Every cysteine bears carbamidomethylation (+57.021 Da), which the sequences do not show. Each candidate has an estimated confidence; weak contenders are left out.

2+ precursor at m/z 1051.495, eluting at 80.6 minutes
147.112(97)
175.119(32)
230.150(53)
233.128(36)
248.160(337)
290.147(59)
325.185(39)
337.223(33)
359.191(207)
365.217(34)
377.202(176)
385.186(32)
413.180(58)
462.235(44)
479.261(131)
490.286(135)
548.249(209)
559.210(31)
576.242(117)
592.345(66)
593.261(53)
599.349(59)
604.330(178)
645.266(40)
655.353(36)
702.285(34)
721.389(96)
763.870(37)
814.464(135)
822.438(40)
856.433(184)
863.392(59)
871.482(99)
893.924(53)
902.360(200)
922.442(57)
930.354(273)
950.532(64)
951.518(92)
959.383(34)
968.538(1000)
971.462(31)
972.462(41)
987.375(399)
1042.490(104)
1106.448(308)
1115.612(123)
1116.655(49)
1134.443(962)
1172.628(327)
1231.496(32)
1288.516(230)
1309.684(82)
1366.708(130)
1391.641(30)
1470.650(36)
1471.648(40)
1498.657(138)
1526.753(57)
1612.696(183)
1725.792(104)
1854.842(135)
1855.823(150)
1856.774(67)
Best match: [Gln->pyro-Glu]-QFGPYCGHGFPGPLNIETK
Probability correct: 99%
Formula: C97H136N24O27S; Intensity explained: 85%; Backbone bonds with an ion: 16 of 18; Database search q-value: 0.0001; Source protein: Complement C1s subcomponent (C1S, P09871); Protein positions: 246-264; Neutral mass: 2100.975 Da; Order taken from the database: Q1-F2, P13-L14
Peak identities: 147.112: y1 | 230.150: y2-18 | 248.160: y2 | 325.185: int(PLN) | 359.191: y3-18 | 365.217: int(PGPL) | 377.202: y3 | 385.186: a4 | 413.180: b4 | 479.261: int(PGPLN) | 490.286: y4 | 548.249: a5 | 576.242: b5 | 592.345: int(PGPLNI) | 604.330: y5 | 655.353: y12^2+ | 763.870: y14^2+ | 814.464: y7 | 863.392: b16^2+ | 871.482: y8 | 893.924: y16^2+ | 902.360: a8 | 922.442: y17^2+ | 930.354: b8 | 950.532: y9-18 | 951.518: y9-17 | 959.383: a9 | 968.538: y9 | 987.375: b9 | 1042.490: prec-18^2+ | 1106.448: a10 | 1115.612: y10 | 1134.443: b10 | 1172.628: y11 | 1231.496: b11 | 1288.516: b12 | 1309.684: y12 | 1366.708: y13 | 1470.650: a14 | 1471.648: a14 isotope | 1498.657: b14 | 1612.696: b15 | 1725.792: b16

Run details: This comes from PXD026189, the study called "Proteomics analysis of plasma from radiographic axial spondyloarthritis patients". Taxon: Homo sapiens. Conditions of this sample: material: depleted plasma; treatment: adalimumab; clinical group: axial spondyloarthritis, non-responder. Protein digestion was performed with trypsin. Source instrument: Q Exactive HF.